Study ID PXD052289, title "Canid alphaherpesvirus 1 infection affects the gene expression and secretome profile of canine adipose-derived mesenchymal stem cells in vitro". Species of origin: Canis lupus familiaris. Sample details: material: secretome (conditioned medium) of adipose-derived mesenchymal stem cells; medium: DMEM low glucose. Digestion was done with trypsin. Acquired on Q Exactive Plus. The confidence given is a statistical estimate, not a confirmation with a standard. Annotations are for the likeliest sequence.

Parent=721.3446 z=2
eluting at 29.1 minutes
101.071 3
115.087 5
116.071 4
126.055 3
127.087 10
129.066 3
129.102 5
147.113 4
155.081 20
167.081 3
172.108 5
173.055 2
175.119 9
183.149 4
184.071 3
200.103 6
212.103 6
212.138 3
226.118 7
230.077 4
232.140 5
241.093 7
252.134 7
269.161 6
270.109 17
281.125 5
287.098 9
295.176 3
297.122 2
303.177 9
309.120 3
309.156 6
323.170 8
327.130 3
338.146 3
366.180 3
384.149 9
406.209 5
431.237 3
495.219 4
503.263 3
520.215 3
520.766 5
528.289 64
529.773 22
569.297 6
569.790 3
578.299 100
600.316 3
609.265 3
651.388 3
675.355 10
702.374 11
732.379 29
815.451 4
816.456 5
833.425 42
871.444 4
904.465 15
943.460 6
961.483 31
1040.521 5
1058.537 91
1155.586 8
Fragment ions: 101.071: int(GA-28) | 127.087: int(GP-28) | 129.066: int(GA) | 155.081: int(GP) | 173.055: b2 | 175.119: y1 | 200.103: int(GAA) | 212.103: int(GGP) | 226.118: int(PGA) | 230.077: b3 | 232.140: y2 | 252.134: int(GPP) | 287.098: b4 | 303.177: y3 | 309.156: int(GGPP) | 323.170: int(PPGA) | 327.130: int(DGGP) | 384.149: b5 | 431.237: y5 | 520.215: b7-18 | 520.766: y12-18^2 | 528.289: y6 | 529.773: y12^2 | 569.297: y13-18^2 | 569.790: y13-17^2 | 578.299: y13^2 | 609.265: b8 | 675.355: y7 | 732.379: y8 | 833.425: y9 | 904.465: y10 | 961.483: y11 | 1040.521: y12-18 | 1058.537: y12 | 1155.586: y13
Peptide call: GDGGPPGATGFPGAAGR (confidence 0.99)
PTMs: none | Chemical formula: C61H92N20O21 | Monoisotopic mass: 1440.6746 Da | Precursor error: +0.0 ppm | Bonds covered: 14 of 16 | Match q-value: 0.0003 | From protein: Collagen alpha-2(I) chain (COL1A2, O46392) | Protein positions: 778-794 | Taxon: Canis lupus | Neutral mass: 1440.675 Da | Residues the ladder does not order: G1-D2, G13-A14